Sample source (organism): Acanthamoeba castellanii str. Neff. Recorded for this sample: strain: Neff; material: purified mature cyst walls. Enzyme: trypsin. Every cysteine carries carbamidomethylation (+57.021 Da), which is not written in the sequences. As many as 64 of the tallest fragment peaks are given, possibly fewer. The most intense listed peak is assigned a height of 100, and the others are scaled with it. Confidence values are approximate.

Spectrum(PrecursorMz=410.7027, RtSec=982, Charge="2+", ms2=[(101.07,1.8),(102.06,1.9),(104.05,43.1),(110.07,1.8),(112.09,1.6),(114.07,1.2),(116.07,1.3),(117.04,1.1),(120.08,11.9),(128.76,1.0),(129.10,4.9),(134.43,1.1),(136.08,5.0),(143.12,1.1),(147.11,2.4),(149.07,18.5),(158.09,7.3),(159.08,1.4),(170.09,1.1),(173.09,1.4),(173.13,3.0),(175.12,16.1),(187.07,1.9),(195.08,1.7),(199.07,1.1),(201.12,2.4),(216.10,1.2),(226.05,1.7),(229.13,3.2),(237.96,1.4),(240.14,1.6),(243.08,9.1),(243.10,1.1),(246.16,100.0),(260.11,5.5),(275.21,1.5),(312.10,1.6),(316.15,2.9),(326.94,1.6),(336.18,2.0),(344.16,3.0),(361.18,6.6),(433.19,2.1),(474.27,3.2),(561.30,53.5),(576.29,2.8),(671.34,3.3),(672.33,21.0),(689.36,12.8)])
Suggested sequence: MQSLDAR, confident
Theoretical neutral mass: 819.3909 Da; Bond coverage: 6 of 6; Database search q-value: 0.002; From protein: Zinc finger protein (ACA1_066080, L8GXW3); Residues: 214-220; Species: Acanthamoeba castellanii; Observed mass: 819.391 Da; Cleavage: one end was not made by the enzyme; Stretches of unproven order: none
Peak labels: 175.12 = y1 | 246.16 = y2 | 361.18 = y3 | 474.27 = y4 | 561.30 = y5 | 689.36 = y6 | 260.11 = b2 | 158.09 = y1-NH3 | 229.13 = y2-NH3 | 344.16 = y3-NH3 | 671.34 = y6-H2O | 672.33 = y6-NH3 | 336.18 = y6-H2O²⁺ | 243.08 = b2-NH3 | 159.08 = internal DA-CO | 173.13 = internal SL-CO | 187.07 = internal DA | 201.12 = internal SL | 216.10 = internal QS | 316.15 = internal SLD | 101.07 = imm Q | 104.05 = imm M | 112.09 = imm R-NH3